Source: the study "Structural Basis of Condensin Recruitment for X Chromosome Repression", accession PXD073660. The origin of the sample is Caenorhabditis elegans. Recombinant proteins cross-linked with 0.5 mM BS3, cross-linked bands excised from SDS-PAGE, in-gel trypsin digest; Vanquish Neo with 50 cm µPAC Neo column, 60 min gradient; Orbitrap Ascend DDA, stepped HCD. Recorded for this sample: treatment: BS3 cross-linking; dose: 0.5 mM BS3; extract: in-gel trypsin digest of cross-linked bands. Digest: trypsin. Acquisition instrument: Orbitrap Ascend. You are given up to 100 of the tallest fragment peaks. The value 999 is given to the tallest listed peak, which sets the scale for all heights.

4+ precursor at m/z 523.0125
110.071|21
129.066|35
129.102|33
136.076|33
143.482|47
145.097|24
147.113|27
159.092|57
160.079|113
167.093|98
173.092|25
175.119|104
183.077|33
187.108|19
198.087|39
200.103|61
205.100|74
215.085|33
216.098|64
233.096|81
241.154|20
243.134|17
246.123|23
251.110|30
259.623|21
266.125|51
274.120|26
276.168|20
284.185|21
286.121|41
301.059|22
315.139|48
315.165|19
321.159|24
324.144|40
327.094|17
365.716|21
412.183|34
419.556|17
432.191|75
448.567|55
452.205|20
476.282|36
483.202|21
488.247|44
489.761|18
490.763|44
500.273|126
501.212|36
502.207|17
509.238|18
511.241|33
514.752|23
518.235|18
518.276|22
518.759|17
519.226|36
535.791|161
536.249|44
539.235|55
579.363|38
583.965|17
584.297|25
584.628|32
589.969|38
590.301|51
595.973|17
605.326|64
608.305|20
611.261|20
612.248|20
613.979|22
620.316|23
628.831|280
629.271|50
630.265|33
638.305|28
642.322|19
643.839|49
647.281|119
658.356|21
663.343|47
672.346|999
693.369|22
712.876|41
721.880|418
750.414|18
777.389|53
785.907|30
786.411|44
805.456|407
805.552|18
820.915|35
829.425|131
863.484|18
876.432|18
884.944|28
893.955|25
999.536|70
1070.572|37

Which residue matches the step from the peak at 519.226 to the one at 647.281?
Here the gap is 128.055, a match for glutamine (Q) with its residue mass of 128.059.

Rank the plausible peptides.
MTAQSQVSWAH(cam)PEYIKR (fairly high, 90%)

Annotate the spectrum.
[(175.119, "y1 +R"), (579.363, "y4 +YIK"), (805.456, "y6 +PE"), (999.536, "y7 +H(cam)"), (500.273, "y7++"), (1070.572, "y8 +A"), (535.791, "y8++"), (628.831, "y9++ +W"), (419.556, "y9+++"), (672.346, "y10++ +S"), (448.567, "y10+++"), (721.880, "y11++ +V"), (785.907, "y12++ +Q"), (829.425, "y13++ +S"), (595.973, "y14+++ +Q"), (233.096, "b2 +MT"), (432.191, "b4 +AQ"), (519.226, "b5 +S"), (647.281, "b6 +Q"), (620.316, "y9-NH3++"), (663.343, "y10-H2O++"), (712.876, "y11-H2O++"), (777.389, "y12-NH3++"), (820.915, "y13-NH3++"), (884.944, "y14-NH3++"), (215.085, "b2-H2O"), (286.121, "b3-H2O"), (501.212, "b5-H2O"), (629.271, "b6-H2O"), (205.100, "a2"), (518.759, "parent-NH3++++"), (145.097, "int(TA-CO)"), (173.092, "int(TA)"), (187.108, "int(VS)"), (198.087, "int(QS-H2O)"), (200.103, "int(AQ)"), (216.098, "int(QS)"), (246.123, "int(SW-CO)"), (266.125, "int(AH(cam))"), (274.120, "int(SW)"), (315.165, "int(SQV)"), (452.205, "int(WAH(cam))"), (539.235, "int(SWAH(cam))"), (110.071, "immonium H"), (136.076, "immonium Y"), (159.092, "immonium W"), (786.411, "y12++ iso1")]

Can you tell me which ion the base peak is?
The ion y10++ accounts for m/z 672.346: the last 10 residues (SWAHPEYIKR), charge 2+.

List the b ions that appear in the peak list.
b2, b4, b5 and b6.

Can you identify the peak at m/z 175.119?
m/z 175.119 = y1; the last residue (R), charge 1+.